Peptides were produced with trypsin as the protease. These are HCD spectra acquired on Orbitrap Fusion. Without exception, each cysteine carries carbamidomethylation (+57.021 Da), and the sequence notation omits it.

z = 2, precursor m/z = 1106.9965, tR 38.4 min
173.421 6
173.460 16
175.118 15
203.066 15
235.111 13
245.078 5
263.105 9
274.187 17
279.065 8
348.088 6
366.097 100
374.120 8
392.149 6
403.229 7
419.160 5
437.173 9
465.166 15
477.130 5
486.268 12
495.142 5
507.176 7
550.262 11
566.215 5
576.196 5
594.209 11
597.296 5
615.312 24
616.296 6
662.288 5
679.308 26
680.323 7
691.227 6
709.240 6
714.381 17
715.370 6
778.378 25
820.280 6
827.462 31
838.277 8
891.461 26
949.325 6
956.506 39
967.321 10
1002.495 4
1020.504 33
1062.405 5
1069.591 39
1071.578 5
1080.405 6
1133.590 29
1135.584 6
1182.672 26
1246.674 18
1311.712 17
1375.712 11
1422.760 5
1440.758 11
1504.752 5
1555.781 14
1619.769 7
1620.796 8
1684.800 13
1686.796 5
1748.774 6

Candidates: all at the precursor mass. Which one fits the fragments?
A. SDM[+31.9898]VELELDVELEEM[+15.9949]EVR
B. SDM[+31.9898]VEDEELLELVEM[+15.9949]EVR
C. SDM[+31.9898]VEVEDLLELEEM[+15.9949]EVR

B - SDM[+31.9898]VEDEELLELVEM[+15.9949]EVR.

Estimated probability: 90%
Ion assignments: y1 175.118, y2 274.187, y3 403.229, y4 550.262, y5 679.308, y6 778.378, y7 891.461, y8 1020.504, y9 1133.590, y10 1246.674, y11 1375.712, y12 1504.752, y13 1619.769, b2 203.066, b3 366.097, b4 465.166, b5 594.209, b6 709.240, b7 838.277, b8 967.321, b9 1080.405, y4-CH4SO 486.268, y5-CH4SO 615.312, y5-NH3 662.288, y6-CH4SO 714.381, y7-CH4SO 827.462, y8-CH4SO 956.506, y8-H2O 1002.495, y9-CH4SO 1069.591, y10-CH4SO 1182.672, y11-CH4SO 1311.712, y12-CH4SO 1440.758, y13-CH4SO 1555.781, b3-H2O 348.088, b5-H2O 576.196, b6-H2O 691.227, b9-H2O 1062.405, a4 437.173, a5 566.215, int. M[+31.9898]V-CO 235.111, int. ED 245.078, int. M[+31.9898]V 263.105, int. DM[+31.9898] 279.065, int. EDE 374.120, int. M[+31.9898]VE 392.149, int. DM[+31.9898]VE 507.176